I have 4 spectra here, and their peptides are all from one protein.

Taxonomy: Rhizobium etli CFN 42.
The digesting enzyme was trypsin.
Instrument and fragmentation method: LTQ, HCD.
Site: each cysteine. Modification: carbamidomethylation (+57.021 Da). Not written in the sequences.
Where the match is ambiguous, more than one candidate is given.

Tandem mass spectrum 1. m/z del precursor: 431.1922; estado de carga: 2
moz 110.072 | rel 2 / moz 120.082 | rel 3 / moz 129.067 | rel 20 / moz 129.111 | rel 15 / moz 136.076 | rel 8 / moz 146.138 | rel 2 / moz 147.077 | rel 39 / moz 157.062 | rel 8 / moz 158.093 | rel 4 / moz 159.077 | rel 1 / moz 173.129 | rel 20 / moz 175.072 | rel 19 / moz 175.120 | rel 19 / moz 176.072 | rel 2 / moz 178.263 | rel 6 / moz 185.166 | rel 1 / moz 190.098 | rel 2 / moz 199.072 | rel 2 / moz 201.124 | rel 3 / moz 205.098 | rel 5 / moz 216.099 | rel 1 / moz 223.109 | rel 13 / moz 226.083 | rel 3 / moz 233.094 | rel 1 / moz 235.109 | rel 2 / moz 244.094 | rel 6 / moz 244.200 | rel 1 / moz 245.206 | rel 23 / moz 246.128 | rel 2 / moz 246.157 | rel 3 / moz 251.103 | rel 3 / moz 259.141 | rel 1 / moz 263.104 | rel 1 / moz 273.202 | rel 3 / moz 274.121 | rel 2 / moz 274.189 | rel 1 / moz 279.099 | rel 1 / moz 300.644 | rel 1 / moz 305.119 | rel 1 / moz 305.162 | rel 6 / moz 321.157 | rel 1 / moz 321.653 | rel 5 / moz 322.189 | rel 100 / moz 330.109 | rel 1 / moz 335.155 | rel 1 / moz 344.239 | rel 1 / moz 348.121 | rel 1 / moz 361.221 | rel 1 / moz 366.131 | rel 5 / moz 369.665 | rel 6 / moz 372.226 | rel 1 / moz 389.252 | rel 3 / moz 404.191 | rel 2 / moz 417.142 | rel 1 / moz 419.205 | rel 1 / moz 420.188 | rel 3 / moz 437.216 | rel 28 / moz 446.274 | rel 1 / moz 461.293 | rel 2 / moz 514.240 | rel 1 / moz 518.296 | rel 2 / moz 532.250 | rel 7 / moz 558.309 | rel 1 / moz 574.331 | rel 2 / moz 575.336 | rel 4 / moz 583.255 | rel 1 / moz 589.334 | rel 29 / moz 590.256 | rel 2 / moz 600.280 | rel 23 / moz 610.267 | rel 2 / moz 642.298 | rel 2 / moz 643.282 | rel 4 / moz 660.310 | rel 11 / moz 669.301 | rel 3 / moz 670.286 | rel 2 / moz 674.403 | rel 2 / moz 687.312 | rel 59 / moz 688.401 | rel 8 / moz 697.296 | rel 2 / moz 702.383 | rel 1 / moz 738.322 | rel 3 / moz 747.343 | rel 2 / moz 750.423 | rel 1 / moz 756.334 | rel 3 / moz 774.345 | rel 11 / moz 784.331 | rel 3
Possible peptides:
1) SSSYDFR: 0.99
Ion assignments:
- 120.082: immonium F
- 136.076: immonium Y
- 147.077: a2
- 157.062: b2-H2O
- 158.093: y1-NH3
- 175.072: b2
- 175.120: y1
- 223.109: internal-SY-CO
- 233.094: internal-SY-H2O
- 235.109: internal-DF-CO
- 244.094: b3-H2O
- 251.103: internal-SY
- 263.104: internal-DF
- 279.099: internal-YD
- 300.644: y4²⁺
- 305.162: y2-NH3
- 322.189: y2
- 335.155: y5-H2O²⁺
- 348.121: internal-SYD-H2O
- 366.131: internal-SYD
- 419.205: y3-H2O
- 420.188: y3-NH3
- 437.216: y3
- 583.255: y4-NH3
- 600.280: y4
- 669.301: y5-H2O
- 670.286: y5-NH3
- 687.312: y5
- 756.334: y6-H2O
- 774.345: y6

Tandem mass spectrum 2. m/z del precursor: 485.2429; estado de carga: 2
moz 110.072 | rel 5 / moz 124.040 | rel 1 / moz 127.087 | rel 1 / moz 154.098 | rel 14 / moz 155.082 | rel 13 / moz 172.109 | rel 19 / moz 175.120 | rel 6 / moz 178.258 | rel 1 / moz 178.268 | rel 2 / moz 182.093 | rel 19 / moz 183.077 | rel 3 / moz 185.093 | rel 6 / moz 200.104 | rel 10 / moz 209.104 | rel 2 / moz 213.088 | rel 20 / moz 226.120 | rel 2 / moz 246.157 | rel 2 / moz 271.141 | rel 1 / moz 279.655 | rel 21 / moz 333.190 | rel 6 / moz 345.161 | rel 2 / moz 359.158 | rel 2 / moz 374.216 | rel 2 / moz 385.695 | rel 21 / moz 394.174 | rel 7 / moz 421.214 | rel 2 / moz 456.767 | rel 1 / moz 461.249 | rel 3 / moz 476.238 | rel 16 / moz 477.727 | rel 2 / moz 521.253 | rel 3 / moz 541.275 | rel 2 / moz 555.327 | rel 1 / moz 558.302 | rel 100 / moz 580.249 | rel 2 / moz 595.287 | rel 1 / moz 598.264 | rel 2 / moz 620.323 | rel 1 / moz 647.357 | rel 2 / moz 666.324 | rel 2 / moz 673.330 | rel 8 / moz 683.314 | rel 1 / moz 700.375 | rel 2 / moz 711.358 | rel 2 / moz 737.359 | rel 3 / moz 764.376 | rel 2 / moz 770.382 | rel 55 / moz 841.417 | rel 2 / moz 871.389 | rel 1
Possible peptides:
1) QAPDPQSAR: 0.99
Ion assignments:
- 172.109: a2
- 175.120: y1
- 182.093: b2-H2O
- 183.077: b2-NH3
- 185.093: internal-PD-CO
- 200.104: b2
- 213.088: internal-PD
- 226.120: internal-PQ
- 246.157: y2
- 271.141: y5-NH3²⁺
- 279.655: y5²⁺
- 333.190: y3
- 385.695: y7²⁺
- 394.174: b4-H2O
- 421.214: y8²⁺
- 461.249: y4
- 476.238: precursor-H2O²⁺
- 541.275: y5-NH3
- 558.302: y5
- 673.330: y6
- 770.382: y7
- 841.417: y8

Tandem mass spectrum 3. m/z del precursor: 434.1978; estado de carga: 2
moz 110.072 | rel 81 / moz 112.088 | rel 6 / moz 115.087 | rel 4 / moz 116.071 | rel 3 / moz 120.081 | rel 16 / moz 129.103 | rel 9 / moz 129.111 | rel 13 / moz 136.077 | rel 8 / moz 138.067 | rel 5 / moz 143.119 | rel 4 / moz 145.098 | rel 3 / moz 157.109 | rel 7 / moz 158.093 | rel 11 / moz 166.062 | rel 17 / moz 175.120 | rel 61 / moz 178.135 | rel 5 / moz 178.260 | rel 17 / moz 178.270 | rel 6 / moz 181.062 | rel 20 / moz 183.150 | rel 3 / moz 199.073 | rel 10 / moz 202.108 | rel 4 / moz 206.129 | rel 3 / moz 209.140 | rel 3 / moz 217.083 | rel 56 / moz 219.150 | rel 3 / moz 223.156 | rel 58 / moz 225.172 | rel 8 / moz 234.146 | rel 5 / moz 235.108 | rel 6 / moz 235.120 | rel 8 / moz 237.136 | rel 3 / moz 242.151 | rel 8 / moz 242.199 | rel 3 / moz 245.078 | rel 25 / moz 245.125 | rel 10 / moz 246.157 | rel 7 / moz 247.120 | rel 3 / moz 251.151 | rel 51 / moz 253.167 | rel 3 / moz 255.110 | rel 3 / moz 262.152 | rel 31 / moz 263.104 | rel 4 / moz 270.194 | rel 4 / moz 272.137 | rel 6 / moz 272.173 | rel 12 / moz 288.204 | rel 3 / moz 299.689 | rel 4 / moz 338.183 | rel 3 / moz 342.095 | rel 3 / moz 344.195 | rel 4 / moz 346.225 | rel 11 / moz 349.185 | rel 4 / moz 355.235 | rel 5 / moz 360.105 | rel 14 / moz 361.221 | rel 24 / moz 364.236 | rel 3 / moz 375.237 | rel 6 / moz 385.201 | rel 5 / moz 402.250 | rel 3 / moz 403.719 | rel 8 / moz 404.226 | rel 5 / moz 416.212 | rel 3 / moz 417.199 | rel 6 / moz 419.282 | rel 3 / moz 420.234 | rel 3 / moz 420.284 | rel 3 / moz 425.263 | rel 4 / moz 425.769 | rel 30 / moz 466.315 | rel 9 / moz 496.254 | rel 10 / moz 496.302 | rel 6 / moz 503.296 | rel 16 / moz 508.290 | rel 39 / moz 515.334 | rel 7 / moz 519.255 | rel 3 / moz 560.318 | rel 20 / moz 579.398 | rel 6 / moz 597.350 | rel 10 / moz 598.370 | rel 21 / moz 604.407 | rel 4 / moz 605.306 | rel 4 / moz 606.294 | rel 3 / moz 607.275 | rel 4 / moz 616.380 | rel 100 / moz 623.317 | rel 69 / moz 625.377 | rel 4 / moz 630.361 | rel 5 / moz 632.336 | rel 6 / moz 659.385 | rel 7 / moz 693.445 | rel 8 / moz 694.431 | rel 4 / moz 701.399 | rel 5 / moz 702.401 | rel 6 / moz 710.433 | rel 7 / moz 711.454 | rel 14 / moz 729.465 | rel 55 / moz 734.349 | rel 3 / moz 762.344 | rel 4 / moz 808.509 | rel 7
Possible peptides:
1) DEDFVSR: 0.99
Ion assignments:
- 112.088: immonium R-NH3
- 120.081: immonium F
- 157.109: y1-H2O
- 158.093: y1-NH3
- 175.120: y1
- 217.083: a2
- 245.078: b2
- 245.125: y2-NH3
- 262.152: y2
- 342.095: b3-H2O
- 344.195: y3-NH3
- 360.105: b3
- 361.221: y3
- 508.290: y4
- 605.306: y5-H2O
- 606.294: y5-NH3
- 623.317: y5
- 734.349: y6-H2O
Probably mixed in: RLPVLNR/2 at m/z 434.28, with b2 270.194, y3 402.250, b4 466.315, b5 579.398, y5 598.370, b6 693.445, y6 711.454

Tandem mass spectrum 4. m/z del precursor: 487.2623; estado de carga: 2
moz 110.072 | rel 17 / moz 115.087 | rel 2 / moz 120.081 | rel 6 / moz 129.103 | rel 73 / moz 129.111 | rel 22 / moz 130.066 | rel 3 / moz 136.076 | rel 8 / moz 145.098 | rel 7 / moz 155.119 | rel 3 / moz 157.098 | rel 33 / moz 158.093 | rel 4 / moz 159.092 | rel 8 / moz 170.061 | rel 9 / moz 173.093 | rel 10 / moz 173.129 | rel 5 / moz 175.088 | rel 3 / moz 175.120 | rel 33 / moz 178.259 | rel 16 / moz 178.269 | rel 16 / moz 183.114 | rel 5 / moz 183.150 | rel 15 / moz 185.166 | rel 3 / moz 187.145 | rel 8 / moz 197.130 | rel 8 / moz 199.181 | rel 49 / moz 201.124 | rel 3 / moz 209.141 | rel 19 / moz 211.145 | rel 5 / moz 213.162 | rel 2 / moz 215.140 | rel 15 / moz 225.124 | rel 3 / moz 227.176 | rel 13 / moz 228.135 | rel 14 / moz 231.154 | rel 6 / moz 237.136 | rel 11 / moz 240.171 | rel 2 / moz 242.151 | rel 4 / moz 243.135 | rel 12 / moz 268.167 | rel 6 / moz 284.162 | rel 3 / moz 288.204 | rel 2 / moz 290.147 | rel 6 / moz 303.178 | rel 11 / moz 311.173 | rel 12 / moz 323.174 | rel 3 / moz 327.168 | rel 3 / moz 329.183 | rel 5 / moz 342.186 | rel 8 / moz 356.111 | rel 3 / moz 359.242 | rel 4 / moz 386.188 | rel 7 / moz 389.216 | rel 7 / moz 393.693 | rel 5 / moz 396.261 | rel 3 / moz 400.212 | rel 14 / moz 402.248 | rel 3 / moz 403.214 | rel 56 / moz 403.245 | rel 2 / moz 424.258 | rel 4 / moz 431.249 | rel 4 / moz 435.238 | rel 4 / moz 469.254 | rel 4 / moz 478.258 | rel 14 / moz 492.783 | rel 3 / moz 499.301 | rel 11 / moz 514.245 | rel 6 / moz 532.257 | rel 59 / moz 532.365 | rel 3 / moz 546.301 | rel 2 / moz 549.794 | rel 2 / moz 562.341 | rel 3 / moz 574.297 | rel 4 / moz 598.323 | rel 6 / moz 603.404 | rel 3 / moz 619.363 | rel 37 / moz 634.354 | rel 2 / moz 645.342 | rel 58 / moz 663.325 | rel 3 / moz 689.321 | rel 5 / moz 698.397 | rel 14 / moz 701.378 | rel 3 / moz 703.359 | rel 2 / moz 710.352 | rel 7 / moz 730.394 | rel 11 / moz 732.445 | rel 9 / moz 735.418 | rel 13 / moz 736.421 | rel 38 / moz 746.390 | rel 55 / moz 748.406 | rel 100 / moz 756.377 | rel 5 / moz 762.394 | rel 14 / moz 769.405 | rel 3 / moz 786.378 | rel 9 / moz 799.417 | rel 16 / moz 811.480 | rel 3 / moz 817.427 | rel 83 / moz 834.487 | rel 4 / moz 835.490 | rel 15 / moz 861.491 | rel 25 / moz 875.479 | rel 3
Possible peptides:
1) GVATIEPMR: 0.99
Ion assignments:
- 129.103: a2
- 145.098: internal-AT-CO
- 157.098: b2
- 158.093: y1-NH3
- 173.093: internal-AT
- 175.120: y1
- 187.145: internal-TI-CO
- 197.130: internal-TI-H2O
- 215.140: internal-TI
- 225.124: internal-IE-H2O
- 228.135: b3
- 243.135: internal-IE
- 311.173: b4-H2O
- 323.174: y5²⁺
- 329.183: b4
- 386.188: y3-NH3
- 400.212: y7-H2O²⁺
- 403.214: y3
- 424.258: b5-H2O
- 478.258: precursor-H2O²⁺
- 514.245: y4-H2O
- 532.257: y4
- 645.342: y5
- 746.390: y6
- 817.427: y7

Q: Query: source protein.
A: DNA gyrase subunit A (gyrA, Q2K8E2).

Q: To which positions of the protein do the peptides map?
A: GVATIEPMR (219-227), QAPDPQSAR (373-381), DEDFVSR (540-546), SSSYDFR (780-786).

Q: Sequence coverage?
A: 32 of 908 residues; coverage 4%.